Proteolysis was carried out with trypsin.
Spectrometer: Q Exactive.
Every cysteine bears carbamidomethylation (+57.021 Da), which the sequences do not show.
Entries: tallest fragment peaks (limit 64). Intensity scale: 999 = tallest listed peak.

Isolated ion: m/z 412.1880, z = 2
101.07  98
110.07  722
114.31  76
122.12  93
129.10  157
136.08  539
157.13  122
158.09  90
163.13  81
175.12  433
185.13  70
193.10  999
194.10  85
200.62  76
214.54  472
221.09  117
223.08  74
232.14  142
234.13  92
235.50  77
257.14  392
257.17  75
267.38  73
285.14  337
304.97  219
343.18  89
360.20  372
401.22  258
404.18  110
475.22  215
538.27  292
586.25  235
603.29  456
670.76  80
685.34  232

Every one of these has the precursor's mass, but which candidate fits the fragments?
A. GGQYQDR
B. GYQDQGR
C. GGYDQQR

The answer is B.

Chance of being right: 0.99
Identified fragments:
immonium Q 101.07
immonium Y 136.08
y1-NH3 158.09
y1 175.12
a2 193.10
b2 221.09
y2 232.14
y3-NH3 343.18
y3 360.20
y4 475.22
y5-NH3 586.25
y5 603.29